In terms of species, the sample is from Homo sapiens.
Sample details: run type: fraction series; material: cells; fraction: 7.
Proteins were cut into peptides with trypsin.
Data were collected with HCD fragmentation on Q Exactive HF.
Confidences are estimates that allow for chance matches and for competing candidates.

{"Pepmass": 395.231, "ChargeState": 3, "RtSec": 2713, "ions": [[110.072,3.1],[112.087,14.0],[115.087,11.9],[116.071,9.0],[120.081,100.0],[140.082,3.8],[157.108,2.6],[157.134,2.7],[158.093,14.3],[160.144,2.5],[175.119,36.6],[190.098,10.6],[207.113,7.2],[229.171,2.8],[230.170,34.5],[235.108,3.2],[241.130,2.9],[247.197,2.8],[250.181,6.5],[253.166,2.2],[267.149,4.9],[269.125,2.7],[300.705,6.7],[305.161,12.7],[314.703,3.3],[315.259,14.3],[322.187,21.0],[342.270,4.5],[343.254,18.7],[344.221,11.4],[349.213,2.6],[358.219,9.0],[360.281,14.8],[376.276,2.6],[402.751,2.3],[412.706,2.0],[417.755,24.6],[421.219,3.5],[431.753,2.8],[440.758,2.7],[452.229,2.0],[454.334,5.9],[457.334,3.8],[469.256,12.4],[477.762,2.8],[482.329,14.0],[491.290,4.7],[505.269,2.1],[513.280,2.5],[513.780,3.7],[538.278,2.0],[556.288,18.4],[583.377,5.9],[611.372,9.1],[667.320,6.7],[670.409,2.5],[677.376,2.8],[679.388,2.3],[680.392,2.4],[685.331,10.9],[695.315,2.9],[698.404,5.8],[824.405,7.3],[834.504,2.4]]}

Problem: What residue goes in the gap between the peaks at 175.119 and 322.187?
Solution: Gap: 147.068 | Match: phenylalanine (F) | Residue mass: 147.068

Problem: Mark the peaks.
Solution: 175.119: y1, 322.187: y2, 469.256: y3, 556.288: y4, 685.331: y5, 421.219: y6 2+, 343.254: b1, 250.181: b2 2+, 314.703: b3 2+, 358.219: b4 2+, 431.753: b5 2+, 157.108: y1-H2O, 158.093: y1-NH3, 305.161: y2-NH3, 452.229: y3-NH3, 538.278: y4-H2O, 667.320: y5-H2O, 824.405: y6-NH3, 412.706: y6-NH3 2+, 482.329: b2-NH3, 611.372: b3-NH3, 698.404: b4-NH3, 349.213: b4-H2O 2+, 315.259: a1, 207.113: int SF-CO, 235.108: int SF, 112.087: imm. R-NH3, 120.081: imm. F, 230.170: whole tag

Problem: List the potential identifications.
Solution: (+229.16)-IRESFFR
Match probability: 0.99

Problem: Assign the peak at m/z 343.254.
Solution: The identity of the m/z 343.254 peak is b1: the first residue (I), charge 1+.

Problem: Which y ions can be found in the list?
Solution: y1, y2, y3, y4, y5 and y6.